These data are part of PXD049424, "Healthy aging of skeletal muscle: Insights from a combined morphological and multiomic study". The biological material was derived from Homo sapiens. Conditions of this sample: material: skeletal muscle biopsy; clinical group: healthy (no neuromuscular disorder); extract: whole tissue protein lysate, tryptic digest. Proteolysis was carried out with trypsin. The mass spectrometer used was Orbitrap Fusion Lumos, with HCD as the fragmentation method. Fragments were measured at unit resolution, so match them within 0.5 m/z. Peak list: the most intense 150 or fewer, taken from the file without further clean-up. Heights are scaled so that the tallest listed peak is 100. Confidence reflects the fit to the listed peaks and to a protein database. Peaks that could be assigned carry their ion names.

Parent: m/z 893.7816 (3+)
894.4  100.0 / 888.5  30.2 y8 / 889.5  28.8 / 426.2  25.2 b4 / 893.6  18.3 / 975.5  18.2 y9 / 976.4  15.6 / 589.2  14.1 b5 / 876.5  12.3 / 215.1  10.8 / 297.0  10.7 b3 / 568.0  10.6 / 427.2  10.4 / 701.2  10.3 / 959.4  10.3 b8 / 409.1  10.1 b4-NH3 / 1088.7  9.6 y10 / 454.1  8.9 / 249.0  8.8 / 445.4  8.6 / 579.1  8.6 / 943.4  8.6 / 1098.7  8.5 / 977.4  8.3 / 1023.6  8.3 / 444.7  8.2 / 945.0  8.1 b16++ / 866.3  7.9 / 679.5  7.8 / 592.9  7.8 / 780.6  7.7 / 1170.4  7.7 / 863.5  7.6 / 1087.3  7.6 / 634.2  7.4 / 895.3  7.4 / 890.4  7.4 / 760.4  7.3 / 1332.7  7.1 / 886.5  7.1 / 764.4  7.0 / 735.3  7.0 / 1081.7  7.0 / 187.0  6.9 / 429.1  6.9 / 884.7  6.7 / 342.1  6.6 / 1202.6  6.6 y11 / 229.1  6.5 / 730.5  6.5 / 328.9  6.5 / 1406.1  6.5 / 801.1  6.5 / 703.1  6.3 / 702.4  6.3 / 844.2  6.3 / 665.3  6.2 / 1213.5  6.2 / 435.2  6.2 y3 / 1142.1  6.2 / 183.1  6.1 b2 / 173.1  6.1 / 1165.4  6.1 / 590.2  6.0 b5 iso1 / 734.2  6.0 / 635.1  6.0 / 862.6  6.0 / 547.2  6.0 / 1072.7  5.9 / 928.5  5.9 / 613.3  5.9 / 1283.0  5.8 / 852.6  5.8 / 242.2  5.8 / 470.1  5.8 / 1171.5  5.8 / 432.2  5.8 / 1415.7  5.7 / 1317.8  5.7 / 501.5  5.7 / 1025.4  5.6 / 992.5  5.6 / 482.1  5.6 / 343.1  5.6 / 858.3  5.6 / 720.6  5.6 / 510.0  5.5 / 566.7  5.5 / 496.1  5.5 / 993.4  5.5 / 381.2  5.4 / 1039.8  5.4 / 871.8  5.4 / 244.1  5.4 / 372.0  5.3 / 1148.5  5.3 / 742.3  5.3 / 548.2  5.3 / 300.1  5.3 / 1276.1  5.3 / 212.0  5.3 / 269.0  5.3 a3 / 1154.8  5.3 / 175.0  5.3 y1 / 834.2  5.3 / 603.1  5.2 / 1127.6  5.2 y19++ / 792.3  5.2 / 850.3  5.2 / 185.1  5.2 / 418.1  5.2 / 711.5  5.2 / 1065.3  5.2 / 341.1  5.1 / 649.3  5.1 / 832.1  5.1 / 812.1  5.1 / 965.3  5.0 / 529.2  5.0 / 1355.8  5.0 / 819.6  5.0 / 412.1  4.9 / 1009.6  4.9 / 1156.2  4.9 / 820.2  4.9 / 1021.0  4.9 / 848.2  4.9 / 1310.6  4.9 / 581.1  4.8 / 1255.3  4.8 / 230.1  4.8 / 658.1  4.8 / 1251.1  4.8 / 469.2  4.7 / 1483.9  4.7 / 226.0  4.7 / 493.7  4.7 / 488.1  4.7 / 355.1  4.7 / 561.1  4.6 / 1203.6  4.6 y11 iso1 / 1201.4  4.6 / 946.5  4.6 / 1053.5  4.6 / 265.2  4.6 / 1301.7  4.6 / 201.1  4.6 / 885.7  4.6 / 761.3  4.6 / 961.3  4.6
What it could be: {"(fo)-GPNEYIQEIEFENLSPGSVIIFR": 0.90}
Modifications: formylation on the N-terminus
Molecular formula: C122H183N29O39
Precursor mass error: +0.1 ppm
Source protein: Glycogen debranching enzyme (AGL, P35573)
Location: 827-849
Protein's organism: Homo sapiens
Order not fixed by the main ion series: G1-P2, I6-E8, I9-E12, G17-I20, I21-F22